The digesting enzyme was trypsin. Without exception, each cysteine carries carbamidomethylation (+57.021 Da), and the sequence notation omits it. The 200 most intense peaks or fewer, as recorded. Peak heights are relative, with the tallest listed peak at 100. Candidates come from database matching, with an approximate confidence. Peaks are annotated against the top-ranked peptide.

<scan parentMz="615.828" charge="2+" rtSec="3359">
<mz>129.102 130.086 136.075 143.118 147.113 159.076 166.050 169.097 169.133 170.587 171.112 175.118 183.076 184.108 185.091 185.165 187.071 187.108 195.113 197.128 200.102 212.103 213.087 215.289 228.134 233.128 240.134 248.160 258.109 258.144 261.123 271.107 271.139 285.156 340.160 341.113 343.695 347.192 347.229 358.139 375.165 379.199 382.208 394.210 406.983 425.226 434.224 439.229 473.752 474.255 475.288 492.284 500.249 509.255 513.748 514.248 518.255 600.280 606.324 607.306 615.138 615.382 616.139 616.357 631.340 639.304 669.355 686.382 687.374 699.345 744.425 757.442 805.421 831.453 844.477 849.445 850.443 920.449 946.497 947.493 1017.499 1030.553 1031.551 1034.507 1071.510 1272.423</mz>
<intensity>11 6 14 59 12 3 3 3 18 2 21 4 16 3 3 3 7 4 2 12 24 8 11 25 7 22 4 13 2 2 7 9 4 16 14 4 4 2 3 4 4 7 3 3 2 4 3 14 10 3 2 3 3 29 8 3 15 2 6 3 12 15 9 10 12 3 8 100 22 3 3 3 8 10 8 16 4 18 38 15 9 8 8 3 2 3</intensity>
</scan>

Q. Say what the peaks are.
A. 129.102 (y1-H2O), 130.086 (y1-NH3), 136.075 (imm. Y), 143.118 (a2), 147.113 (y1), 171.112 (b2), 184.108 (NP-CO internal), 212.103 (NP internal), 228.134 (IN internal), 233.128 (PY-CO internal), 248.160 (y2), 261.123 (PY internal), 285.156 (b3), 340.160 (PNQ internal), 343.695 (y6++), 347.229 (y3), 375.165 (NPY internal), 382.208 (b4), 425.226 (y7++), 439.229 (PNQV internal), 473.752 (y8++), 474.255 (y8++ M+1), 475.288 (y4), 600.280 (PYPNQ internal), 669.355 (y6-NH3), 686.382 (y6), 699.345 (PYPNQV internal), 849.445 (y7), 850.443 (y7 M+1), 946.497 (y8), 947.493 (y8 M+1)

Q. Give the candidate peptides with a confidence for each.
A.
1) GINPYPNQVTK (99%)

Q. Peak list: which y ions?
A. y1, y2, y3, y4, y6, y7 and y8.

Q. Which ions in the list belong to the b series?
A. b2, b3 and b4.

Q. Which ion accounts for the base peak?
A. m/z 686.382 is assigned as y6, that is, the last 6 residues (PNQVTK), charge 1+.

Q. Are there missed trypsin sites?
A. Zero missed sites.